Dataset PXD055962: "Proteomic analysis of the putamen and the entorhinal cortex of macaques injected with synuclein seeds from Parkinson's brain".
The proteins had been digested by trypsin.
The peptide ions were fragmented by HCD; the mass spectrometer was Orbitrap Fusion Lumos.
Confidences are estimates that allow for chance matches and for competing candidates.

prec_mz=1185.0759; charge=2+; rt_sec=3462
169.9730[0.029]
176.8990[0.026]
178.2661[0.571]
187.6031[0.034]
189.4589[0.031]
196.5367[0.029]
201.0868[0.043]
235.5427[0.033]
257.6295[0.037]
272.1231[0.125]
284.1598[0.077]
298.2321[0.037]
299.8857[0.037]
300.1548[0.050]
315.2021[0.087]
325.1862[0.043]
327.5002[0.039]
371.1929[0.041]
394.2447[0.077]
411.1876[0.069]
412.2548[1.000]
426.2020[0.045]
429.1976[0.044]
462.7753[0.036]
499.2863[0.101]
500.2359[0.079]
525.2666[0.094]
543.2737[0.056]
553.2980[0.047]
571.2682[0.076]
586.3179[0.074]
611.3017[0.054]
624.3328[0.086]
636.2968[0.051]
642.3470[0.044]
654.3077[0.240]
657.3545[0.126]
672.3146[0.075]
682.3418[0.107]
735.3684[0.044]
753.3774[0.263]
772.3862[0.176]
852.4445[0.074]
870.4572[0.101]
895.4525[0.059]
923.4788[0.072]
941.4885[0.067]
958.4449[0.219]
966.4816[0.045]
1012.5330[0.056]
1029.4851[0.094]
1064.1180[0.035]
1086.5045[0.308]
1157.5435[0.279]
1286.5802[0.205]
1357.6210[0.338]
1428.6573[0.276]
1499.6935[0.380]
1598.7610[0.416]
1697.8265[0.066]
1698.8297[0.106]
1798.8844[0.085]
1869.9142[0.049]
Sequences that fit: {"EVAEAATVVAAAEAGAGEDASSPPAK": "high"}
Formula: C99H161N27O40 | Theoretical neutral mass: 2368.1394 Da | Matched intensity: 77% | Backbone bonds with an ion: 20 of 25 | Source protein: Synaptic vesicle membrane protein VAT-1 homolog (VAT1, A0A096P5X1) | Residues: 6-31 | Precursor neutral mass: 2368.137 Da | Stretches of unproven order: E1-A3, G17-E18, P24-K26
Identified fragments: 315.2021 = y3 +PAK, 412.2548 = y4 +P, 499.2863 = y5 +S, 586.3179 = y6 +S, 657.3545 = y7 +A, 772.3862 = y8 +D, 958.4449 = y10 +GE, 1029.4851 = y11 +A, 1086.5045 = y12 +G, 1157.5435 = y13 +A, 1286.5802 = y14 +E, 1357.6210 = y15 +A, 1428.6573 = y16 +A, 1499.6935 = y17 +A, 1598.7610 = y18 +V, 1697.8265 = y19 +V, 1798.8844 = y20 +T, 1869.9142 = y21 +A, 300.1548 = b3 +EVA, 429.1976 = b4 +E, 500.2359 = b5 +A, 571.2682 = b6 +A, 672.3146 = b7 +T, 870.4572 = b9 +VV, 941.4885 = b10 +A, 1012.5330 = b11 +A, 394.2447 = y4-H2O, 411.1876 = b4-H2O, 654.3077 = b7-H2O, 753.3774 = b8-H2O, 852.4445 = b9-H2O, 923.4788 = b10-H2O, 543.2737 = a6, 201.0868 = internal AE, 272.1231 = internal AEA, 371.1929 = internal VAEA, 1698.8297 = y19 M+1